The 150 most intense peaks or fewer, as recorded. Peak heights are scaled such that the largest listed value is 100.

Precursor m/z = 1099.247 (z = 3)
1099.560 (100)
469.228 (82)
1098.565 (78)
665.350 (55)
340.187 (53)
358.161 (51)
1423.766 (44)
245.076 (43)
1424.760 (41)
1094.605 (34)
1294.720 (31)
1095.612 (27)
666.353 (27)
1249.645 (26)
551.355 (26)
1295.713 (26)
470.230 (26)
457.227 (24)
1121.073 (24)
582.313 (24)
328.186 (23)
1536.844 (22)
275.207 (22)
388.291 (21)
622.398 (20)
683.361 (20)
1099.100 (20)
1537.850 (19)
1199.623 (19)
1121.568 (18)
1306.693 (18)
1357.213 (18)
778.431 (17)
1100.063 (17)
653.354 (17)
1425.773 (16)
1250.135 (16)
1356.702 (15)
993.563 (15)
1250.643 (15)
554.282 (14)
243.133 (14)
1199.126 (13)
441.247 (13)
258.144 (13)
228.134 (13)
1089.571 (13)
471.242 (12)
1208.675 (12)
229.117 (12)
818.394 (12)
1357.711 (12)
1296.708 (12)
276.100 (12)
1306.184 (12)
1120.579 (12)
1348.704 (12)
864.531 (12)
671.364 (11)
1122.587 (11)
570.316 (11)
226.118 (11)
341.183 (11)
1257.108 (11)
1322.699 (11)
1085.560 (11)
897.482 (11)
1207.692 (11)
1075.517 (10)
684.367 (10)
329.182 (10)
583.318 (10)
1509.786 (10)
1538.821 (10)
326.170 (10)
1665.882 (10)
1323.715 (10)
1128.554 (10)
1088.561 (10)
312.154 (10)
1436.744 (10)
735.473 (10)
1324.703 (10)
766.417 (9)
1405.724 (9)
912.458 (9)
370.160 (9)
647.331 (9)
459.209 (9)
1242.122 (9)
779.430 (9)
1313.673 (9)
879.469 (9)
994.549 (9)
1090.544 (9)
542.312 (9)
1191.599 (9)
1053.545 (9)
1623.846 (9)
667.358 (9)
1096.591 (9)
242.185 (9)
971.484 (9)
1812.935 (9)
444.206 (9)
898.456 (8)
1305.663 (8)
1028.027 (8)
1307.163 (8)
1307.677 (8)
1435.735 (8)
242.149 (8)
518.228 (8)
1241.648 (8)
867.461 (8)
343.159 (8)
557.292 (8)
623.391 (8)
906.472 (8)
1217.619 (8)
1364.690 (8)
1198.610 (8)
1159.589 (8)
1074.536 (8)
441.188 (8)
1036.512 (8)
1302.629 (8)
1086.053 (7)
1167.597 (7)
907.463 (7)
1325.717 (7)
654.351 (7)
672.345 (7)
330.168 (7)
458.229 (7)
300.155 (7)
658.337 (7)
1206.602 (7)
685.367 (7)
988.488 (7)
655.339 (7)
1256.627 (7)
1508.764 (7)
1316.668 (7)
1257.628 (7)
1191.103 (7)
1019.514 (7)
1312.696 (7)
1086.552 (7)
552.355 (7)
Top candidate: VLDELTLTKTDLEM(+15.99)QIESLNEELAYLKK
ID confidence: probable
Other candidates: none in contention
PTMs: oxidation on M14 | Monoisotopic mass: 3294.7156 Da | Matched intensity: 12% | Bond coverage: 13 of 27 | Neutral mass: 3294.719 Da | Stretches of unproven order: V1-D3, T8-I16, E17-N20
Fragment ions: y2 (275.207) | y3 (388.291) | y4 (551.355) | y5 (622.398) | y6 (735.473) | y7 (864.531) | y8 (993.563) | y12 (1436.744) | y21++ (1256.627) | b3 (328.186) | b4 (457.227) | b5 (570.316) | b6 (671.364) | y13-H2O++ (766.417) | b6-H2O (653.354) | b24-NH3++ (1364.690) | b4 iso1 (458.229) | y4 iso1 (552.355)

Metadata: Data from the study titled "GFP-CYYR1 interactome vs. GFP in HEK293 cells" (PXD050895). Organism: Homo sapiens. Experimental condition: strain: HEK293; material: cell lysate; extract: GFP-Trap affinity pull-down. Enzyme used for proteolysis: trypsin. The spectra come from Q Exactive HF-X, and fragmentation was by HCD.